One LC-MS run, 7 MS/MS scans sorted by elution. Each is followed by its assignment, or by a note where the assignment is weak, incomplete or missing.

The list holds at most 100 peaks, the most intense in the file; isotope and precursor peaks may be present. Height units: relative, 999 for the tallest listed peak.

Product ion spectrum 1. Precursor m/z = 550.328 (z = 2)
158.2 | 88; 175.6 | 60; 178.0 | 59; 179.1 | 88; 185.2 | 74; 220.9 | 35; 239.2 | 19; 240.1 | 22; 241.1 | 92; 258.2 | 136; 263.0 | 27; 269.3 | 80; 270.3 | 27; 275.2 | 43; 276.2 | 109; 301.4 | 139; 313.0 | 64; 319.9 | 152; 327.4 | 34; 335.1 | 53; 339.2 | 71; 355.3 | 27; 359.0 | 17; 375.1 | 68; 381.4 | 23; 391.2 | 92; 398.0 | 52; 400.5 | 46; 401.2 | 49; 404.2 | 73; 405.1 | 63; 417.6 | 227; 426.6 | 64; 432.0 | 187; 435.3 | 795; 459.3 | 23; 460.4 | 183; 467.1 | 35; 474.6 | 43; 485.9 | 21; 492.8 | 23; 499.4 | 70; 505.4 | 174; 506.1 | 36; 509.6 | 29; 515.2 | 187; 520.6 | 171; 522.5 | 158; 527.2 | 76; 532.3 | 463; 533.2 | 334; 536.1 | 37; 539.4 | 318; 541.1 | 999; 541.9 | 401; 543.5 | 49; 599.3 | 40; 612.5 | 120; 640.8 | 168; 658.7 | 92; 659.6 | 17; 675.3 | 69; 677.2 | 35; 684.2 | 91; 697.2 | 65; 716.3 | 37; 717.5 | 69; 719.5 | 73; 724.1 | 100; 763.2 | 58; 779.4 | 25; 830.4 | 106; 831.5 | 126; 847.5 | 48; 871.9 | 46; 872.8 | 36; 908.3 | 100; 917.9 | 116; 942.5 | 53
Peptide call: unassigned

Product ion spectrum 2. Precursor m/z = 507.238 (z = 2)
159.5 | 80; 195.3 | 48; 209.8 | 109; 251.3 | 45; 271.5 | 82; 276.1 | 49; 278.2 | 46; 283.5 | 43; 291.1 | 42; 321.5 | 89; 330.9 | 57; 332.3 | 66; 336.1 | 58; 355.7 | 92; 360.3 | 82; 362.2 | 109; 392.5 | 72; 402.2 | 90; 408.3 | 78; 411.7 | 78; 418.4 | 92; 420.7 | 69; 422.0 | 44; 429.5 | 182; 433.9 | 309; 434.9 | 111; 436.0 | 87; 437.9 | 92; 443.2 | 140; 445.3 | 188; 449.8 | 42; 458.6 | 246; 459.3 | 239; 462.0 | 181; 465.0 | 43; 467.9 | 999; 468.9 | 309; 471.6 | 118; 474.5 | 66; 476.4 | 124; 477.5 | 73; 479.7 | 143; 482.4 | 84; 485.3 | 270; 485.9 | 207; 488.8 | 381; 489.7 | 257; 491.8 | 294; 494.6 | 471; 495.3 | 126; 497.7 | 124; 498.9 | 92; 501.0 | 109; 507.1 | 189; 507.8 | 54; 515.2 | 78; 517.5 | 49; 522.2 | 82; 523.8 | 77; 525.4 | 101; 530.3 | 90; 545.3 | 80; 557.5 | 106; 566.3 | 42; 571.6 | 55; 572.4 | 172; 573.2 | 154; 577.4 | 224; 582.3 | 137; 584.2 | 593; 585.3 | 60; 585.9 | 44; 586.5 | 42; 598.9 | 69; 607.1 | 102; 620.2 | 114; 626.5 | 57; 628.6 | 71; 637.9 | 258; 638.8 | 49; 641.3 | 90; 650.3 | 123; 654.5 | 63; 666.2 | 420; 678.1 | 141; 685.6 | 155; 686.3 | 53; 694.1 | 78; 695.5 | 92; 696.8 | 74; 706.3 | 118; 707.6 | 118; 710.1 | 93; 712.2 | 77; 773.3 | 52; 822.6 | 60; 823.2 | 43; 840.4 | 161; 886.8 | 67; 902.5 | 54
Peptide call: not identified

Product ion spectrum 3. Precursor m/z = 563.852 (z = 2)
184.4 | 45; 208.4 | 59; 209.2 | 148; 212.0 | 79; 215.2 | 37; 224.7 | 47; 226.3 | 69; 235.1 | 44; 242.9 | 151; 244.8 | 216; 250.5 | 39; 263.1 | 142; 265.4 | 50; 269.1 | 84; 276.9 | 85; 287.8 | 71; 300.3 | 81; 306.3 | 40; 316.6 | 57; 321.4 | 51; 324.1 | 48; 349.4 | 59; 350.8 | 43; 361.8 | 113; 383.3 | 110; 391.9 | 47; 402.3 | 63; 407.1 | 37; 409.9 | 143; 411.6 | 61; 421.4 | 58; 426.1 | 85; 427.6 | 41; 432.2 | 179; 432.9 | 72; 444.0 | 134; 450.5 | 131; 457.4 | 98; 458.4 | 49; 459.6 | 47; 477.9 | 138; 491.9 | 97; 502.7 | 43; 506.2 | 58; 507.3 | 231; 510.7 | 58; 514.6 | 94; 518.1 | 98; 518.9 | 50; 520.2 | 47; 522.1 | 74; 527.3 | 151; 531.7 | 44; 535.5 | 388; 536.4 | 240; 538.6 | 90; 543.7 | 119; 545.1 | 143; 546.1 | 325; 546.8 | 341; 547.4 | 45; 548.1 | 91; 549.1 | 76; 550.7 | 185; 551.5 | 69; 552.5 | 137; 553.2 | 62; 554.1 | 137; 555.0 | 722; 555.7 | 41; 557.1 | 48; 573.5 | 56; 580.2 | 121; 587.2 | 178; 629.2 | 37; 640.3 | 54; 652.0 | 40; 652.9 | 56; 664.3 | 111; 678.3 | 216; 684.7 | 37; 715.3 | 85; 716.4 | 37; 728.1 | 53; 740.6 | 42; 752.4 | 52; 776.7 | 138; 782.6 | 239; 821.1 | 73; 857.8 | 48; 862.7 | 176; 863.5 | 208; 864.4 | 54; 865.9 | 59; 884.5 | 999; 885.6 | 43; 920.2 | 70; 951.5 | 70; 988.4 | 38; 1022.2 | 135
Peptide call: no confident match

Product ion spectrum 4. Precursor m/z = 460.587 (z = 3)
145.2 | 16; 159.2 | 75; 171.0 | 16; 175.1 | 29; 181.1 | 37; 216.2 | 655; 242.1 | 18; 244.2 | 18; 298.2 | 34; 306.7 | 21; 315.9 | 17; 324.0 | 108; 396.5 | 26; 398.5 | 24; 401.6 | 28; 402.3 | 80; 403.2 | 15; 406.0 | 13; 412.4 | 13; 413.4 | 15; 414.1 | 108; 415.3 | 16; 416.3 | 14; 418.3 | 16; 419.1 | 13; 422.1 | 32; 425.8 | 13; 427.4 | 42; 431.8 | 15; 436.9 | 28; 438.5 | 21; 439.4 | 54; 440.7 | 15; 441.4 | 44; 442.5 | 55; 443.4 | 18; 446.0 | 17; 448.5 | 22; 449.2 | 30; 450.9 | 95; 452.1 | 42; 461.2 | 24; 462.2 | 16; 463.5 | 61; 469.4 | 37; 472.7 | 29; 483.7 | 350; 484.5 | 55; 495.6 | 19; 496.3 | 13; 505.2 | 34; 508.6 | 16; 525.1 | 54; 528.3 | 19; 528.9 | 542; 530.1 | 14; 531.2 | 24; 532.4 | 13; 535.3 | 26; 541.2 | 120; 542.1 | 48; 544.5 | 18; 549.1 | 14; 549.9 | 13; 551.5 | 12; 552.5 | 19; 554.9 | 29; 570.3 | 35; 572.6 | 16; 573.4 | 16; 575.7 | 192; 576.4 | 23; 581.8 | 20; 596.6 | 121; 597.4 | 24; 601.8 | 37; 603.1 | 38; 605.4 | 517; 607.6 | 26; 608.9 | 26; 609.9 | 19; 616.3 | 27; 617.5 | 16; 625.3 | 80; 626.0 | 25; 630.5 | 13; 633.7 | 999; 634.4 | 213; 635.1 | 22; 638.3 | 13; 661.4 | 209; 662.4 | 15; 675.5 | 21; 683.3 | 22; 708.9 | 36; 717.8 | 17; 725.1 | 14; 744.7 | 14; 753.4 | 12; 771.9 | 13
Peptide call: LGQDIGIKM(ox)NFK
Probability correct: 0.85
Next best: none
Cleavages seen: 6 of 11
Ion assignments:
ion	m/z
y5	683.3
y7++ +GI	427.4
y8++ +I	483.7
y9++ +D	541.2
y10++ +Q	605.4
y11++ +G	633.7
b4	414.1
y10-H2O++	596.6
y11-NH3++ or y11-H2O++	625.3
b4 13C	415.3

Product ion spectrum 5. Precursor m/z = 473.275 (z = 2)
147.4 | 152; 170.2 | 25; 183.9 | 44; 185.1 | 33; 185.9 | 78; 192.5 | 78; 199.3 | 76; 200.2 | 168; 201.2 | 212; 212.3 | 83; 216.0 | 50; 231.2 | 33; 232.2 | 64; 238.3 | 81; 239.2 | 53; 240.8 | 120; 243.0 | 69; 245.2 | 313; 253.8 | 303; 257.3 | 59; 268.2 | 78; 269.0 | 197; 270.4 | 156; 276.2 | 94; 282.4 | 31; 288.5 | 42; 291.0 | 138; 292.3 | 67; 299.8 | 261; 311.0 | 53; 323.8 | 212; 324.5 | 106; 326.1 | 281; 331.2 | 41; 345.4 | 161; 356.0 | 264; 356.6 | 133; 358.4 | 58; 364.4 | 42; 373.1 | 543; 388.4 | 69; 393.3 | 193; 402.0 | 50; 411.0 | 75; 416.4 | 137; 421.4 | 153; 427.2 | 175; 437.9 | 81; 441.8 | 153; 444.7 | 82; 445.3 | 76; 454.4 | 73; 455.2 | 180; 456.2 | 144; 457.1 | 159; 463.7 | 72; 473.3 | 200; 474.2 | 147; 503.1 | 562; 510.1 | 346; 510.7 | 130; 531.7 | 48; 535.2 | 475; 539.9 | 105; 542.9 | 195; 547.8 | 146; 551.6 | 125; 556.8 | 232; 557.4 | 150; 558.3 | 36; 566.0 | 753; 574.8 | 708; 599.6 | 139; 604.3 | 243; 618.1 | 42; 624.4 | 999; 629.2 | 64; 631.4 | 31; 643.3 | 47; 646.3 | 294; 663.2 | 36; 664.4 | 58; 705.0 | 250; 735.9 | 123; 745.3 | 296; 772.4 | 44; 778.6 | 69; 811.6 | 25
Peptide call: not identified

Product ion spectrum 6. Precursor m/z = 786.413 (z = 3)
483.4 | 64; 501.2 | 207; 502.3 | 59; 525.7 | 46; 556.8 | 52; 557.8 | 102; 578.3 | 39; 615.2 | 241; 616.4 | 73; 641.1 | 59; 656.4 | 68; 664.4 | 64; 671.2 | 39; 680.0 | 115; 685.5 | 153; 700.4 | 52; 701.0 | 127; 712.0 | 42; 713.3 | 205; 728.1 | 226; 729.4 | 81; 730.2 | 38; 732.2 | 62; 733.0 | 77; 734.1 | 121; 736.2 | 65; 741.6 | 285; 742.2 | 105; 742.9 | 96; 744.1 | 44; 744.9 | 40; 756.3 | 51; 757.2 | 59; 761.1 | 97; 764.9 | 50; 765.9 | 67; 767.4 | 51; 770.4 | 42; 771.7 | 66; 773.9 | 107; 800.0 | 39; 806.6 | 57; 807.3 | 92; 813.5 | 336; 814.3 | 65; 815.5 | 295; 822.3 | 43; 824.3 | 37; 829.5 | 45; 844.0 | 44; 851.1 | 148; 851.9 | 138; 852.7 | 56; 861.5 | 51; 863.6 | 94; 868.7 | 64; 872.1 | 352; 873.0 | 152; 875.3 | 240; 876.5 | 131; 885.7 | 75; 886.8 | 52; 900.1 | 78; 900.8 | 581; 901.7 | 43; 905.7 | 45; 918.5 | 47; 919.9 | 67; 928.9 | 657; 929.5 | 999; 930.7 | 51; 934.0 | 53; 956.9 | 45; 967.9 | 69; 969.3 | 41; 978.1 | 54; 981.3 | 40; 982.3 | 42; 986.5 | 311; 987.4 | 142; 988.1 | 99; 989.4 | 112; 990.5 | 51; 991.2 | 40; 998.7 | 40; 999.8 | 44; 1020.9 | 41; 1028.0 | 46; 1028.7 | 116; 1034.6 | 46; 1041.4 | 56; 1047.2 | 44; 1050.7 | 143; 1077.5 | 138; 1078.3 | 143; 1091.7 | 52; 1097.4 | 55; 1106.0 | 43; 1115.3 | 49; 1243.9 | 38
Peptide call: no confident match

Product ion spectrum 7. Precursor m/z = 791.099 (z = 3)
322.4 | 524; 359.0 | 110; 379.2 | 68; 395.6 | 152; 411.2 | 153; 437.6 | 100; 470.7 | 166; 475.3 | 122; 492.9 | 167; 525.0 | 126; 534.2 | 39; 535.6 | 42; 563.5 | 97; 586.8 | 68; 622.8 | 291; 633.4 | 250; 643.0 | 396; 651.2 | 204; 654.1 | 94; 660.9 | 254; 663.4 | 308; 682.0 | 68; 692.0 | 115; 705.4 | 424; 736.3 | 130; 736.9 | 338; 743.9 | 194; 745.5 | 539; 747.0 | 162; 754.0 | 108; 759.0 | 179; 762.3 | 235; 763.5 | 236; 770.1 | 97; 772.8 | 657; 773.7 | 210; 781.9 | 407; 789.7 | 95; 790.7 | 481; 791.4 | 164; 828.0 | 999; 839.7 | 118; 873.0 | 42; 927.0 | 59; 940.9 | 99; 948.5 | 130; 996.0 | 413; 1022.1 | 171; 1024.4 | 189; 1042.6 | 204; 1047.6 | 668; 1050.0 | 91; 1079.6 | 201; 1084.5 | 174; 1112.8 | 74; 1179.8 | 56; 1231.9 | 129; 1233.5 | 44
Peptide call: not identified

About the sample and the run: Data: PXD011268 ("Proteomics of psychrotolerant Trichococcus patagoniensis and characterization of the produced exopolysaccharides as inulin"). Origin (species): Trichococcus patagoniensis. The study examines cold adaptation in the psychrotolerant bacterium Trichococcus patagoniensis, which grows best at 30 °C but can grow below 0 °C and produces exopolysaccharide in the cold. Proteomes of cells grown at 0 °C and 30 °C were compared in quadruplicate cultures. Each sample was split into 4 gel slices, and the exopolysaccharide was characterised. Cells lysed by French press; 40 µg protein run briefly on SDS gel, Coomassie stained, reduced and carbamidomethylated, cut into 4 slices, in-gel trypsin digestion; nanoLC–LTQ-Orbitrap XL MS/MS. Sample conditions: strain: DSM 18806T; material: cells; treatment: growth at 30 °C; extract: French press lysate, in-gel tryptic digest; fraction: gel slice a. The digesting enzyme was trypsin. Which fragmentation method? CID. Fragment tolerance: 0.5 m/z.